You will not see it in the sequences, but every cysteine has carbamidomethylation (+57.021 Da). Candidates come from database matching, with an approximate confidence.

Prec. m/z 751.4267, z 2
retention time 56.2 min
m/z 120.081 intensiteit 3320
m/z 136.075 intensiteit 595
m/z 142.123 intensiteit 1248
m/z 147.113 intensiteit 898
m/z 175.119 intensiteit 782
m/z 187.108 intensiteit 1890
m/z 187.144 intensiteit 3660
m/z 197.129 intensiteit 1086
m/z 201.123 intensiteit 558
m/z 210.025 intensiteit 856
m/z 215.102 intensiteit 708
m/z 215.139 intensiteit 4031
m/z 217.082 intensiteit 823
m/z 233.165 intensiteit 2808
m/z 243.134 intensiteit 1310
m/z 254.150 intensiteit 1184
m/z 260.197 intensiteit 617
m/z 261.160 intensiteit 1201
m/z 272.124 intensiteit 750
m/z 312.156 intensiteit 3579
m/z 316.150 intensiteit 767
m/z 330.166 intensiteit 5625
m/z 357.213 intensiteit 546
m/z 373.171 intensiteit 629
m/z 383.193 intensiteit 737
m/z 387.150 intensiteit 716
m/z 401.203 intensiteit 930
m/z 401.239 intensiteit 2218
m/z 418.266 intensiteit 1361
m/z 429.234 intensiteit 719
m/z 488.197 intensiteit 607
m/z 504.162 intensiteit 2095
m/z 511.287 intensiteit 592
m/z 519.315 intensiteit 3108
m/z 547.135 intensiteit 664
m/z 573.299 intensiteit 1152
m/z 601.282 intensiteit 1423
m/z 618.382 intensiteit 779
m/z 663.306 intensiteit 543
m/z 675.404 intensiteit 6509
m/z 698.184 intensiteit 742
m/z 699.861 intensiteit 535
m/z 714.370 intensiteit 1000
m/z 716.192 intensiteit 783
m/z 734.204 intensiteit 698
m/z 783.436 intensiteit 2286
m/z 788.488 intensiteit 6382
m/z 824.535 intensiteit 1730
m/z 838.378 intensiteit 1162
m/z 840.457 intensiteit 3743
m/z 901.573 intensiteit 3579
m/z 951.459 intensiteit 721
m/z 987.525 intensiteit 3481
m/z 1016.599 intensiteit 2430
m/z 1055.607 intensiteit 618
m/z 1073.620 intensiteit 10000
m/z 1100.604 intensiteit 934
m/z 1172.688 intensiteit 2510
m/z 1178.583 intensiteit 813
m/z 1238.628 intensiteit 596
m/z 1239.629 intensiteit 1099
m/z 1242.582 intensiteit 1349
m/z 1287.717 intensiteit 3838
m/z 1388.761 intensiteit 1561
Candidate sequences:
* ITDVGDILGVTGTLK (near certain)
Elemental formula: C66H116N16O23; Calculated monoisotopic mass: 1500.8399 Da; Error: -0.7 ppm; Species: Synechocystis sp.; Order not fixed by the main ion series: G12-T13
What each peak is: 147.11 = y(1)+; 187.11 = internal-DV-CO; 187.14 = a(2)+; 197.13 = b(2)-H2O+; 201.12 = internal-VT; 215.10 = internal-DV; 215.14 = b(2)+; 217.08 = internal-TD; 260.20 = y(2)+; 272.12 = internal-DVG; 312.16 = b(3)-H2O+; 316.15 = internal-TDV; 330.17 = b(3)+; 373.17 = internal-TDVG; 387.15 = internal-DVGD; 401.24 = y(4)-NH3+; 418.27 = y(4)+; 429.23 = b(4)+; 519.32 = y(5)+; 601.28 = b(6)+; 618.38 = y(6)+; 675.40 = y(7)+; 714.37 = b(7)+; 788.49 = y(8)+; 901.57 = y(9)+; 1016.60 = y(10)+; 1055.61 = y(11)-H2O+; 1073.62 = y(11)+; 1172.69 = y(12)+; 1287.72 = y(13)+; 1388.76 = y(14)+

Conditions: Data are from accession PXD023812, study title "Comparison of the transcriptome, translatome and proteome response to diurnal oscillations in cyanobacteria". Sampled organism(s): Synechocystis sp. PCC 6803 substr. GT-I. Cleaved with trypsin. Spectra from Q Exactive HF, fragmentation method HCD.